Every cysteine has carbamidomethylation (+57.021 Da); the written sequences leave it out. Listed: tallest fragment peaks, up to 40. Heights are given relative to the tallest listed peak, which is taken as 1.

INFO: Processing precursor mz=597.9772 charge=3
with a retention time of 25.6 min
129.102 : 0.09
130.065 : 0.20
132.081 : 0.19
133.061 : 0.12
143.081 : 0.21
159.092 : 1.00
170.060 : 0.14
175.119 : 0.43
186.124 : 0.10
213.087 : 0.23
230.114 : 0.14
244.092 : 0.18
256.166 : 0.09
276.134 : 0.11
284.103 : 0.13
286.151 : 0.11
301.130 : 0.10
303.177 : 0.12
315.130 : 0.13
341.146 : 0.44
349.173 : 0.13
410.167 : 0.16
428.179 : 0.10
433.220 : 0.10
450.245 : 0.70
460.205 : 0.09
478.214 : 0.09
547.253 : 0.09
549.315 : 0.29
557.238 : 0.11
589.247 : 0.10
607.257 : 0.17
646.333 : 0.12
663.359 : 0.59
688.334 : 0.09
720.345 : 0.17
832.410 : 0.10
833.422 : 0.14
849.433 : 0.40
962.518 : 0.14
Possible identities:
#1 AALPDQSFLWNVFQR (very high)
Modified residues: none | Share of listed intensity explained: 72% | Bonds covered: 10 of 14 | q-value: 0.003 | Species: Homo sapiens | Neutral mass: 1790.910 Da | Specificity: one end was not made by the enzyme | Stretches of unproven order: D5-F8
Explained peaks:
175.119: y1
303.177: y2
450.245: y3
549.315: y4
663.359: y5
849.433: y6
962.518: y7
720.345: y11²⁺
143.081: b2
256.166: b3
286.151: y2-NH3
433.220: y3-NH3
646.333: y5-NH3
832.410: y6-NH3
213.087: int PD
244.092: int DQ
276.134: int FQ
301.130: int WN
341.146: int PDQ
428.179: int PDQS
688.334: int PDQSFL
159.092: imm. W

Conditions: Enzyme: trypsin. The instrument was Q Exactive, and the fragmentation method was HCD.